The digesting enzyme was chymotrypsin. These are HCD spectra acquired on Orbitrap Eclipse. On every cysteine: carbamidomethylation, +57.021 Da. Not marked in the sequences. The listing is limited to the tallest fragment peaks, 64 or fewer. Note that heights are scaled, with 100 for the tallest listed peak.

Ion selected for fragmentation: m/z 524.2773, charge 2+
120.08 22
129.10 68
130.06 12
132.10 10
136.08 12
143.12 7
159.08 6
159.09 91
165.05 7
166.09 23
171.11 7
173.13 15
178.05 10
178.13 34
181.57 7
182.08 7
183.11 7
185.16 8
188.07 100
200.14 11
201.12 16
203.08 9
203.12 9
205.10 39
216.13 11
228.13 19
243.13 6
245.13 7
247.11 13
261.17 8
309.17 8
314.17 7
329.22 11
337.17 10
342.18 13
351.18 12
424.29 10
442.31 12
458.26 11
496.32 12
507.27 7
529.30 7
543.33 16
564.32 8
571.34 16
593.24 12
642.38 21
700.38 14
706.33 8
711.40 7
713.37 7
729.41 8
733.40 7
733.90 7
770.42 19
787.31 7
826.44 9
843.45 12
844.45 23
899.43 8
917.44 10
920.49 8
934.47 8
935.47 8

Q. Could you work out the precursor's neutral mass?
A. From (m/z − 1.00728) × 2 we get 1046.540 Da.

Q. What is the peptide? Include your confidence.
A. LSKLEASNW
Posterior probability: 0.99
Not ruled out: none

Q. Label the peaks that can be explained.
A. immonium W = 159.09, a2 = 173.13, b2-H2O = 183.11, b2 = 201.12, y1 = 205.10, internal LEA = 314.17, b3 = 329.22, b4-H2O = 424.29, b4 = 442.31, b5 = 571.34, b6 = 642.38, b7-H2O = 711.40, b7 = 729.41, b8-NH3 = 826.44, b8 = 843.45, y8-NH3 = 917.44, y8 = 934.47, y8 isotope = 935.47

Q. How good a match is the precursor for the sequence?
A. Calculation gives m/z 524.2771, hence an error of +0.4 ppm.

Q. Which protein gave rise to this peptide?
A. Myotubularin-related protein 9 (MTMR9, Q96QG7), residues 296 to 304.